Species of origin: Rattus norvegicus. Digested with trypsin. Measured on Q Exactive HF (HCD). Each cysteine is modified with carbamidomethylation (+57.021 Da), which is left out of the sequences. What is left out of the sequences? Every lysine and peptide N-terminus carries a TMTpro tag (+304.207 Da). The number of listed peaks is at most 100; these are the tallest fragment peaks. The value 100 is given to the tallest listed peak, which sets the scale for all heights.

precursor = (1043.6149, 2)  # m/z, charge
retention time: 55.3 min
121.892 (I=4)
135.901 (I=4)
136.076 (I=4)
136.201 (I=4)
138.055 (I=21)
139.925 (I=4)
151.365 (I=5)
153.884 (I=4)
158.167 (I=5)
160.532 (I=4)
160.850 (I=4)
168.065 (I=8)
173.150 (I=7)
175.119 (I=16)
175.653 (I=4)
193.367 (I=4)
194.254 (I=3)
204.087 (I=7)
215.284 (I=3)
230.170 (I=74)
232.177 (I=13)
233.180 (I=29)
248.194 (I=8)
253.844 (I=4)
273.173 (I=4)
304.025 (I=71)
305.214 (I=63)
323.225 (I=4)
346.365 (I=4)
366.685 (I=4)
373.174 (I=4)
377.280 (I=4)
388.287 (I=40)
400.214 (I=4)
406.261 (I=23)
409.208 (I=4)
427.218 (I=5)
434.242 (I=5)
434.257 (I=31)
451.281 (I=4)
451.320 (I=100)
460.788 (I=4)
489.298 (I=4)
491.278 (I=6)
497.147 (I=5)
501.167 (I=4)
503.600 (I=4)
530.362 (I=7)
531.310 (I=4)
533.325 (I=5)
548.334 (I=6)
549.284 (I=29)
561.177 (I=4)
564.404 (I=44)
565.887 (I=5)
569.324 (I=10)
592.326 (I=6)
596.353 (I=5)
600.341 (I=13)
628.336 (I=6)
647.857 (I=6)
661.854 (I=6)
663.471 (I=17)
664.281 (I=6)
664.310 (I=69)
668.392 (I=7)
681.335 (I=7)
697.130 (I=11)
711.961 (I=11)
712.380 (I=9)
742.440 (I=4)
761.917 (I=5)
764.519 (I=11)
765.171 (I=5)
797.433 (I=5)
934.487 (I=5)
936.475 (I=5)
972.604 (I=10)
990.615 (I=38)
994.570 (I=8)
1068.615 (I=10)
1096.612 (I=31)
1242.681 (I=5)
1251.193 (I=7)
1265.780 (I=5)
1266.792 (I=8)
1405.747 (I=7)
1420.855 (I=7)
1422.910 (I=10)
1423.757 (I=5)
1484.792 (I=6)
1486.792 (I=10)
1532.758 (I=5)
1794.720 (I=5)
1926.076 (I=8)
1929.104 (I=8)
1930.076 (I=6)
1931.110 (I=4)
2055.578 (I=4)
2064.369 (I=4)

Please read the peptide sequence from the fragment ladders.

The 2+ precursor ion, m/z 1043.6149, has neutral mass 2085.215 Da.

Start at 19.018 (water plus a proton) and follow the y series from the C-terminus:
y1 451.320: +432.302 = K(+304.21)
y2 564.404: +113.084 = L/I
y3 663.471: +99.067 = V
y4 764.519: +101.048 = T
y6 990.615: +226.096 = a gap that could be E + P
y7 1422.910: +432.295 = K(+304.21)
From the end of the y ladder to the whole peptide (MH+): 663.31 = unidentified residues

With a proton (1.007) as the starting point, the b ladder from the N-terminus reads:
b1 434.257: +433.250 = E with the terminal +304.21
b2 549.284: +115.027 = D
b3 664.310: +115.026 = D
b4 1096.612: +432.302 = K(+304.21)
b 1423.757: +327.145 = unidentified residues
The gap from the last b ion to the whole peptide (MH+, less water) is 644.45, which corresponds to unidentified residues

The steps fix EDDK<gap 226.096>TVLK, where a mass stands for residues that they leave open. L is written for L/I.

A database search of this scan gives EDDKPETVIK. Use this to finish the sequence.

226.096 Da is PE, whose residues add up to 226.095.
Whole peptide: calculated 2085.214 Da, measured 2085.215.

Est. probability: 99%
Fragment ions:
cleaved tag	305.214
a1	406.261
internal-PETV	427.218
b1	434.257
y1	451.320
b2	549.284
y2	564.404
b6²⁺	661.854
y3	663.471
b3	664.310
y7²⁺	711.961
b7²⁺	712.380
b8²⁺	761.917
y4	764.519
y6-H2O	972.604
y6	990.615
a4	1068.615
b4	1096.612
b7-H2O	1405.747
y7	1422.910
b7	1423.757